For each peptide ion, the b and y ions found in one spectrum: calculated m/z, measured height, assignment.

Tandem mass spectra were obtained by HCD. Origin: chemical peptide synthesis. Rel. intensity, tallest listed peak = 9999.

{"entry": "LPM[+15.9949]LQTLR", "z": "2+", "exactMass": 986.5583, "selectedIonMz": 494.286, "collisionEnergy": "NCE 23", "ions": [
  {"x": 175.12, "relInt": 200, "annotation": "y1"},
  {"x": 211.14, "relInt": 500, "annotation": "b2"},
  {"x": 389.22, "relInt": 700, "annotation": "y6²⁺"},
  {"x": 437.74, "relInt": 9999, "annotation": "y7²⁺"},
  {"x": 471.26, "relInt": 200, "annotation": "b4"},
  {"x": 517.31, "relInt": 500, "annotation": "y4"},
  {"x": 599.32, "relInt": 100, "annotation": "b5"},
  {"x": 630.39, "relInt": 600, "annotation": "y5"},
  {"x": 777.43, "relInt": 1100, "annotation": "y6"},
  {"x": 874.48, "relInt": 400, "annotation": "y7"}
]}

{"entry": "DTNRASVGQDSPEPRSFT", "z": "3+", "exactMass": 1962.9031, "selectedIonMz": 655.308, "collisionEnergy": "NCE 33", "ions": [
  {"x": 120.07, "relInt": 1899, "annotation": "y1"},
  {"x": 217.08, "relInt": 600, "annotation": "b2"},
  {"x": 267.13, "relInt": 100, "annotation": "y2"},
  {"x": 304.16, "relInt": 300, "annotation": "y5²⁺"},
  {"x": 323.15, "relInt": 400, "annotation": "b6²⁺"},
  {"x": 331.12, "relInt": 200, "annotation": "b3"},
  {"x": 372.69, "relInt": 200, "annotation": "b7²⁺"},
  {"x": 401.20, "relInt": 400, "annotation": "b8²⁺"},
  {"x": 417.21, "relInt": 3701, "annotation": "y7²⁺"},
  {"x": 460.73, "relInt": 500, "annotation": "y8²⁺"},
  {"x": 465.23, "relInt": 300, "annotation": "b9²⁺"},
  {"x": 487.23, "relInt": 1100, "annotation": "b4"},
  {"x": 510.27, "relInt": 100, "annotation": "y4"},
  {"x": 522.74, "relInt": 500, "annotation": "b10²⁺"},
  {"x": 558.26, "relInt": 1000, "annotation": "b5"},
  {"x": 566.25, "relInt": 300, "annotation": "b11²⁺"},
  {"x": 607.32, "relInt": 9398, "annotation": "y5"},
  {"x": 645.30, "relInt": 3100, "annotation": "b6"},
  {"x": 660.31, "relInt": 100, "annotation": "y12²⁺"},
  {"x": 736.36, "relInt": 1200, "annotation": "y6"},
  {"x": 744.36, "relInt": 5200, "annotation": "b7"},
  {"x": 801.38, "relInt": 2800, "annotation": "b8"},
  {"x": 817.40, "relInt": 100, "annotation": "y15²⁺"},
  {"x": 833.42, "relInt": 9999, "annotation": "y7"},
  {"x": 849.40, "relInt": 300, "annotation": "b16²⁺"},
  {"x": 874.42, "relInt": 200, "annotation": "y16²⁺"},
  {"x": 920.45, "relInt": 2099, "annotation": "y8"},
  {"x": 929.44, "relInt": 1600, "annotation": "b9"},
  {"x": 1035.47, "relInt": 1600, "annotation": "y9"},
  {"x": 1044.47, "relInt": 2199, "annotation": "b10"},
  {"x": 1131.50, "relInt": 1400, "annotation": "b11"},
  {"x": 1220.55, "relInt": 200, "annotation": "y11"}
]}

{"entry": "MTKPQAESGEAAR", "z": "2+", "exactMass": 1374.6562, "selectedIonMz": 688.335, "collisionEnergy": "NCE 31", "ions": [
  {"x": 175.12, "relInt": 300, "annotation": "y1"},
  {"x": 233.10, "relInt": 400, "annotation": "b2"},
  {"x": 317.19, "relInt": 300, "annotation": "y3"},
  {"x": 361.19, "relInt": 500, "annotation": "b3"},
  {"x": 503.26, "relInt": 200, "annotation": "y5"},
  {"x": 508.24, "relInt": 2400, "annotation": "y10²⁺"},
  {"x": 572.29, "relInt": 2600, "annotation": "y11²⁺"},
  {"x": 586.30, "relInt": 100, "annotation": "b5"},
  {"x": 590.29, "relInt": 800, "annotation": "y6"},
  {"x": 622.82, "relInt": 300, "annotation": "y12²⁺"},
  {"x": 719.33, "relInt": 600, "annotation": "y7"},
  {"x": 790.37, "relInt": 1200, "annotation": "y8"},
  {"x": 918.43, "relInt": 600, "annotation": "y9"},
  {"x": 1015.48, "relInt": 9999, "annotation": "y10"},
  {"x": 1143.58, "relInt": 400, "annotation": "y11"}
]}

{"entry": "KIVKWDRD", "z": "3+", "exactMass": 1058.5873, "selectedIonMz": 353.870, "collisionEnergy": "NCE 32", "ions": [
  {"x": 242.19, "relInt": 109, "annotation": "b2"},
  {"x": 290.15, "relInt": 4129, "annotation": "y2"},
  {"x": 341.25, "relInt": 217, "annotation": "b3"},
  {"x": 360.18, "relInt": 1848, "annotation": "y5²⁺"},
  {"x": 405.17, "relInt": 4673, "annotation": "y3"},
  {"x": 409.71, "relInt": 652, "annotation": "y6²⁺"},
  {"x": 466.25, "relInt": 326, "annotation": "y7²⁺"},
  {"x": 591.25, "relInt": 9999, "annotation": "y4"},
  {"x": 719.35, "relInt": 5541, "annotation": "y5"},
  {"x": 818.42, "relInt": 1739, "annotation": "y6"}
]}

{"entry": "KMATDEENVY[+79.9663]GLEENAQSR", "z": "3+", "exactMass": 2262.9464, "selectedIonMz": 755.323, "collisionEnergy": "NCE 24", "ions": [
  {"x": 175.12, "relInt": 900, "annotation": "y1"},
  {"x": 262.15, "relInt": 2300, "annotation": "y2"},
  {"x": 390.21, "relInt": 2300, "annotation": "y3"},
  {"x": 417.19, "relInt": 1000, "annotation": "y7²⁺"},
  {"x": 461.25, "relInt": 2600, "annotation": "y4"},
  {"x": 473.73, "relInt": 600, "annotation": "y8²⁺"},
  {"x": 509.73, "relInt": 900, "annotation": "b9²⁺"},
  {"x": 575.29, "relInt": 3100, "annotation": "y5"},
  {"x": 623.76, "relInt": 2400, "annotation": "y10²⁺"},
  {"x": 631.24, "relInt": 2700, "annotation": "b10²⁺"},
  {"x": 659.75, "relInt": 6298, "annotation": "b11²⁺"},
  {"x": 673.29, "relInt": 2600, "annotation": "y11²⁺"},
  {"x": 704.33, "relInt": 8700, "annotation": "y6"},
  {"x": 716.30, "relInt": 900, "annotation": "b12²⁺"},
  {"x": 805.34, "relInt": 700, "annotation": "b7"},
  {"x": 833.37, "relInt": 9999, "annotation": "y7"},
  {"x": 919.38, "relInt": 4899, "annotation": "b8"},
  {"x": 1003.48, "relInt": 5698, "annotation": "y9"},
  {"x": 1018.45, "relInt": 7001, "annotation": "b9"},
  {"x": 1246.51, "relInt": 4199, "annotation": "y10"},
  {"x": 1261.48, "relInt": 2300, "annotation": "b10"},
  {"x": 1318.50, "relInt": 3300, "annotation": "b11"},
  {"x": 1431.59, "relInt": 2300, "annotation": "b12"}
]}

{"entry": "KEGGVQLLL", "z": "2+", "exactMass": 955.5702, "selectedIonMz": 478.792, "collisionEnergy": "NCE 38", "ions": [
  {"x": 132.10, "relInt": 5497, "annotation": "y1"},
  {"x": 245.19, "relInt": 2400, "annotation": "y2"},
  {"x": 258.14, "relInt": 400, "annotation": "b2"},
  {"x": 300.16, "relInt": 1000, "annotation": "b6²⁺"},
  {"x": 315.17, "relInt": 800, "annotation": "b3"},
  {"x": 372.19, "relInt": 1100, "annotation": "b4"},
  {"x": 471.26, "relInt": 5800, "annotation": "b5"},
  {"x": 599.31, "relInt": 9999, "annotation": "b6"},
  {"x": 712.40, "relInt": 6699, "annotation": "b7"},
  {"x": 825.48, "relInt": 500, "annotation": "b8"}
]}

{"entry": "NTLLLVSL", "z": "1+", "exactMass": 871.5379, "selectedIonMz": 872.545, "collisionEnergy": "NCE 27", "ions": [
  {"x": 216.10, "relInt": 1899, "annotation": "b2"},
  {"x": 219.13, "relInt": 500, "annotation": "y2"},
  {"x": 318.20, "relInt": 400, "annotation": "y3"},
  {"x": 329.18, "relInt": 6401, "annotation": "b3"},
  {"x": 431.29, "relInt": 300, "annotation": "y4"},
  {"x": 442.27, "relInt": 9999, "annotation": "b4"},
  {"x": 544.37, "relInt": 300, "annotation": "y5"},
  {"x": 555.35, "relInt": 5497, "annotation": "b5"},
  {"x": 654.42, "relInt": 1600, "annotation": "b6"},
  {"x": 741.45, "relInt": 400, "annotation": "b7"}
]}

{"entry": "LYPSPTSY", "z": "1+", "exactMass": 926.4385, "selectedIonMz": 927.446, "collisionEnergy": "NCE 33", "ions": [
  {"x": 182.08, "relInt": 200, "annotation": "y1"},
  {"x": 269.11, "relInt": 1200, "annotation": "y2"},
  {"x": 277.15, "relInt": 1000, "annotation": "b2"},
  {"x": 370.16, "relInt": 700, "annotation": "y3"},
  {"x": 374.21, "relInt": 200, "annotation": "b3"},
  {"x": 467.21, "relInt": 9999, "annotation": "y4"},
  {"x": 554.25, "relInt": 1500, "annotation": "y5"},
  {"x": 651.30, "relInt": 4899, "annotation": "y6"},
  {"x": 814.36, "relInt": 600, "annotation": "y7"}
]}

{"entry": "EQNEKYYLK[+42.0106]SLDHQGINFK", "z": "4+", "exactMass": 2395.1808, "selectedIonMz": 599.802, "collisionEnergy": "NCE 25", "ions": [
  {"x": 147.11, "relInt": 200, "annotation": "y1"},
  {"x": 258.11, "relInt": 200, "annotation": "b2"},
  {"x": 408.22, "relInt": 200, "annotation": "y3"},
  {"x": 422.23, "relInt": 200, "annotation": "y7²⁺"},
  {"x": 443.57, "relInt": 1100, "annotation": "y11³⁺"},
  {"x": 479.74, "relInt": 500, "annotation": "y8²⁺"},
  {"x": 480.25, "relInt": 200, "annotation": "b11³⁺"},
  {"x": 481.26, "relInt": 1600, "annotation": "y12³⁺"},
  {"x": 535.62, "relInt": 1200, "annotation": "y13³⁺"},
  {"x": 536.28, "relInt": 1000, "annotation": "y9²⁺"},
  {"x": 578.33, "relInt": 800, "annotation": "y5"},
  {"x": 579.80, "relInt": 6899, "annotation": "y10²⁺"},
  {"x": 589.97, "relInt": 200, "annotation": "y14³⁺"},
  {"x": 632.67, "relInt": 2300, "annotation": "y15³⁺"},
  {"x": 664.85, "relInt": 9999, "annotation": "y11²⁺"},
  {"x": 675.69, "relInt": 900, "annotation": "y16³⁺"},
  {"x": 706.39, "relInt": 200, "annotation": "y6"},
  {"x": 713.70, "relInt": 6498, "annotation": "y17³⁺"},
  {"x": 721.39, "relInt": 5400, "annotation": "y12²⁺"},
  {"x": 750.70, "relInt": 400, "annotation": "b18³⁺"},
  {"x": 792.35, "relInt": 200, "annotation": "b6"},
  {"x": 802.93, "relInt": 1999, "annotation": "y13²⁺"},
  {"x": 884.46, "relInt": 900, "annotation": "y14²⁺"},
  {"x": 948.50, "relInt": 300, "annotation": "y15²⁺"},
  {"x": 1068.50, "relInt": 700, "annotation": "b8"},
  {"x": 1158.59, "relInt": 200, "annotation": "y10"}
]}

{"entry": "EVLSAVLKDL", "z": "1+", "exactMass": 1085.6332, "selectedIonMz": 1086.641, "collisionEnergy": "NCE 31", "ions": [
  {"x": 229.12, "relInt": 3000, "annotation": "b2"},
  {"x": 342.20, "relInt": 2285, "annotation": "b3"},
  {"x": 375.22, "relInt": 8715, "annotation": "y3"},
  {"x": 429.23, "relInt": 2571, "annotation": "b4"},
  {"x": 488.31, "relInt": 6000, "annotation": "y4"},
  {"x": 500.27, "relInt": 9999, "annotation": "b5"},
  {"x": 587.38, "relInt": 1142, "annotation": "y5"},
  {"x": 599.34, "relInt": 9569, "annotation": "b6"},
  {"x": 712.42, "relInt": 2428, "annotation": "b7"},
  {"x": 745.45, "relInt": 1714, "annotation": "y7"},
  {"x": 840.52, "relInt": 1285, "annotation": "b8"},
  {"x": 858.53, "relInt": 1142, "annotation": "y8"},
  {"x": 955.55, "relInt": 5859, "annotation": "b9"}
]}

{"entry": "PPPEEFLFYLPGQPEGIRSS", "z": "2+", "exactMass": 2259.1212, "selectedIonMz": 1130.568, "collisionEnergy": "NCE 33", "ions": [
  {"x": 195.11, "relInt": 1000, "annotation": "b2"},
  {"x": 349.18, "relInt": 300, "annotation": "y3"},
  {"x": 421.21, "relInt": 900, "annotation": "b4"},
  {"x": 462.27, "relInt": 100, "annotation": "y4"},
  {"x": 519.29, "relInt": 1200, "annotation": "y5"},
  {"x": 550.25, "relInt": 1400, "annotation": "b5"},
  {"x": 697.32, "relInt": 800, "annotation": "b6"},
  {"x": 745.38, "relInt": 2099, "annotation": "y7"},
  {"x": 782.41, "relInt": 600, "annotation": "y14²⁺"},
  {"x": 810.40, "relInt": 1000, "annotation": "b7"},
  {"x": 873.44, "relInt": 200, "annotation": "y8"},
  {"x": 930.46, "relInt": 700, "annotation": "y9"},
  {"x": 957.47, "relInt": 1000, "annotation": "b8"},
  {"x": 1027.52, "relInt": 9599, "annotation": "y10"},
  {"x": 1033.52, "relInt": 400, "annotation": "y18²⁺"},
  {"x": 1078.05, "relInt": 200, "annotation": "b19²⁺"},
  {"x": 1082.04, "relInt": 9999, "annotation": "y19²⁺"},
  {"x": 1120.54, "relInt": 800, "annotation": "b9"},
  {"x": 1140.60, "relInt": 2800, "annotation": "y11"},
  {"x": 1233.62, "relInt": 1100, "annotation": "b10"},
  {"x": 1303.66, "relInt": 3200, "annotation": "y12"},
  {"x": 1450.73, "relInt": 2900, "annotation": "y13"},
  {"x": 1563.82, "relInt": 1200, "annotation": "y14"},
  {"x": 1710.89, "relInt": 500, "annotation": "y15"}
]}

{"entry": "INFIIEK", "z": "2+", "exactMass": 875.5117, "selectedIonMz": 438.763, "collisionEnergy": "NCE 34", "ions": [
  {"x": 147.11, "relInt": 3798, "annotation": "y1"},
  {"x": 228.13, "relInt": 4399, "annotation": "b2"},
  {"x": 276.16, "relInt": 6000, "annotation": "y2"},
  {"x": 375.20, "relInt": 8998, "annotation": "b3"},
  {"x": 389.24, "relInt": 9999, "annotation": "y3"},
  {"x": 488.29, "relInt": 1200, "annotation": "b4"},
  {"x": 502.32, "relInt": 3601, "annotation": "y4"},
  {"x": 649.39, "relInt": 5297, "annotation": "y5"},
  {"x": 763.43, "relInt": 6699, "annotation": "y6"}
]}

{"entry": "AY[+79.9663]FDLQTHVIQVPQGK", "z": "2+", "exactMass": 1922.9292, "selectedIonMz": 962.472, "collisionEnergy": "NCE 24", "ions": [
  {"x": 204.13, "relInt": 300, "annotation": "y2"},
  {"x": 315.07, "relInt": 300, "annotation": "b2"},
  {"x": 429.25, "relInt": 9999, "annotation": "y4"},
  {"x": 528.31, "relInt": 1400, "annotation": "y5"},
  {"x": 577.17, "relInt": 700, "annotation": "b4"},
  {"x": 656.37, "relInt": 1300, "annotation": "y6"},
  {"x": 674.39, "relInt": 800, "annotation": "y12²⁺"},
  {"x": 690.25, "relInt": 300, "annotation": "b5"},
  {"x": 698.82, "relInt": 500, "annotation": "b11²⁺"},
  {"x": 731.90, "relInt": 600, "annotation": "y13²⁺"},
  {"x": 769.46, "relInt": 1300, "annotation": "y7"},
  {"x": 805.44, "relInt": 900, "annotation": "y14²⁺"},
  {"x": 818.31, "relInt": 500, "annotation": "b6"},
  {"x": 868.53, "relInt": 300, "annotation": "y8"},
  {"x": 1005.58, "relInt": 600, "annotation": "y9"},
  {"x": 1056.42, "relInt": 300, "annotation": "b8"},
  {"x": 1106.63, "relInt": 900, "annotation": "y10"},
  {"x": 1155.49, "relInt": 1000, "annotation": "b9"},
  {"x": 1234.69, "relInt": 800, "annotation": "y11"},
  {"x": 1268.57, "relInt": 1200, "annotation": "b10"},
  {"x": 1347.77, "relInt": 500, "annotation": "y12"},
  {"x": 1396.63, "relInt": 1300, "annotation": "b11"},
  {"x": 1495.70, "relInt": 5898, "annotation": "b12"}
]}

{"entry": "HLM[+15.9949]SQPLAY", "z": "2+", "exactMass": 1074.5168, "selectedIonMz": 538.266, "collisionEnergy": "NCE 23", "ions": [
  {"x": 182.08, "relInt": 6098, "annotation": "y1"},
  {"x": 251.15, "relInt": 100, "annotation": "b2"},
  {"x": 253.12, "relInt": 5800, "annotation": "y2"},
  {"x": 307.14, "relInt": 1800, "annotation": "b5²⁺"},
  {"x": 355.67, "relInt": 9999, "annotation": "b6²⁺"},
  {"x": 412.21, "relInt": 9101, "annotation": "b7²⁺"},
  {"x": 447.73, "relInt": 6201, "annotation": "b8²⁺"},
  {"x": 463.26, "relInt": 2500, "annotation": "y4"},
  {"x": 485.22, "relInt": 100, "annotation": "b4"},
  {"x": 613.28, "relInt": 8500, "annotation": "b5"},
  {"x": 710.33, "relInt": 200, "annotation": "b6"},
  {"x": 823.41, "relInt": 7402, "annotation": "b7"},
  {"x": 894.45, "relInt": 5698, "annotation": "b8"}
]}